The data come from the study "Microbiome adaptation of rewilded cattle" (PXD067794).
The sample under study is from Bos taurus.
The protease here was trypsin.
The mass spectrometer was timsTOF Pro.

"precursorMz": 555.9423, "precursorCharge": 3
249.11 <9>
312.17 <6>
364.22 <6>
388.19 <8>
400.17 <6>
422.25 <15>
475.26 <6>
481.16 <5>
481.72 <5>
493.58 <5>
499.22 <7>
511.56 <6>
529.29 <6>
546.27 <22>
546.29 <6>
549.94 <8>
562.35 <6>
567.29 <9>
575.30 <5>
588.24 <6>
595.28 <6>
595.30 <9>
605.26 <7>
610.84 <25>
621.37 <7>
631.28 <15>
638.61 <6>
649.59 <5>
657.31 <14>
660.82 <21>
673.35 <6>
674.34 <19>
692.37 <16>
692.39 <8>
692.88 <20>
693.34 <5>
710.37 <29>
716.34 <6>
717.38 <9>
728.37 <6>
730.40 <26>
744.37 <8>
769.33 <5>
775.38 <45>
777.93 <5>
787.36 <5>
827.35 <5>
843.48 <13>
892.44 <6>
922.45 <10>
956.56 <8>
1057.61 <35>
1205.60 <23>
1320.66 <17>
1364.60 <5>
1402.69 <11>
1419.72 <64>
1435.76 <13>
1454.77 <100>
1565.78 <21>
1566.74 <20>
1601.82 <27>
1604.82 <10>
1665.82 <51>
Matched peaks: [(312.17, "y2"), (546.27, "y4"), (674.34, "y5"), (775.38, "y6"), (388.19, "y6++"), (922.45, "y7"), (575.30, "y9++"), (1320.66, "y11"), (660.82, "y11++"), (1419.72, "y12"), (710.37, "y12++"), (1566.74, "y13"), (631.28, "b6"), (744.37, "b7"), (657.31, "y5-NH3"), (1402.69, "y12-NH3"), (567.29, "b6-CH4SO"), (549.94, "parent-H2O+++"), (1665.82, "parent")]
Match: VM(ox)VNGNLFTQYAHR
Certainty: 0.99
PTMs: oxidation on M2
Molecular formula: C73H112N22O21S
Error: -2.5 ppm
Bond coverage: 10 of 13
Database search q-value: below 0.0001
Species: Bos taurus
Order not fixed by the main ion series: N4-G5, Y11-A12, H13-R14